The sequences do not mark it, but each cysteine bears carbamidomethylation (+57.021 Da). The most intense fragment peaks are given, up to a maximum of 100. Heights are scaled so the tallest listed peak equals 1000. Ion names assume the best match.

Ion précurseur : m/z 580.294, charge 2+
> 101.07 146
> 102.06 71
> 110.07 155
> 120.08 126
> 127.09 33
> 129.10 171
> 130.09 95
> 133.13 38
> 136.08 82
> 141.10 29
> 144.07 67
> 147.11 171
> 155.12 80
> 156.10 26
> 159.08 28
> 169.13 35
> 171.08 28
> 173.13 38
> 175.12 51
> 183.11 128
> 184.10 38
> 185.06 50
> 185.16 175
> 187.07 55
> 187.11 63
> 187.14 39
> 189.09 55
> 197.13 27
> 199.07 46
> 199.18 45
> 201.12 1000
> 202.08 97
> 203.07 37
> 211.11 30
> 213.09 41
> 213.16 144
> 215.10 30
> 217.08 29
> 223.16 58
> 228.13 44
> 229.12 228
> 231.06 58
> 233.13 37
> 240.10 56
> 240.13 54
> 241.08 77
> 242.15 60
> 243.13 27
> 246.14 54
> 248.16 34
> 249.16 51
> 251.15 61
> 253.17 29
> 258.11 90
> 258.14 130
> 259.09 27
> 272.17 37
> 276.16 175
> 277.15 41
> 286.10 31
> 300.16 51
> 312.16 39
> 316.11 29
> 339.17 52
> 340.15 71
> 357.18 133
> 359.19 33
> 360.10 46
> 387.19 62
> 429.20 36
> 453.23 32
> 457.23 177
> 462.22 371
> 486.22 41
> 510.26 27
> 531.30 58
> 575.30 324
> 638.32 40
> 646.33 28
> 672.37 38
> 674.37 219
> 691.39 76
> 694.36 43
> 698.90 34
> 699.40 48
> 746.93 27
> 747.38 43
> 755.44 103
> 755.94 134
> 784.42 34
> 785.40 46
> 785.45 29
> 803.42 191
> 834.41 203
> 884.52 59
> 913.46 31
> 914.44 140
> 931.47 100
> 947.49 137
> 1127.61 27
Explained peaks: 147.11: y1 +K, 276.16: y2 +E, 462.22: y4 +GE, 575.30: y5 +L, 674.37: y6 +V, 803.42: y7 +E, 931.47: y8 +Q, 229.12: b2 +N[+0.9840]L, 357.18: b3 +Q, 486.22: b4 +E, 129.10: y1-18, 130.09: y1-17, 258.14: y2-18, 387.19: y3-18, 785.40: y7-18, 913.46: y8-18, 914.44: y8-17, 457.23: y8-18^2, 211.11: b2-18, 339.17: b3-18, 340.15: b3-17, 201.12: a2, 159.08: int(GE-28), 185.16: int(VL-28), 187.07: int(GE), 213.16: int(VL), 240.10: int(QE-18), 241.08: int(EE-18), 242.15: int(LQ), 258.11: int(QE), 259.09: int(EE), 300.16: int(LGE), 316.11: int(GEE), 429.20: int(LGEE), 101.07: Imm-Q, 102.06: Imm-E
Likeliest peptide: N[+0.9840]LQEVLGEEK, 99%
Mods: deamidation on N1
Calculated mass: 1158.5768 Da
Backbone bonds with an ion: 7 of 9
Protein: Tyrosine--tRNA ligase, cytoplasmic (YARS1, P54577)
Species: Homo sapiens
Measured neutral mass: 1158.573 Da

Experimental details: Species sampled: Homo sapiens. Digestion: trypsin. Fragmented by HCD.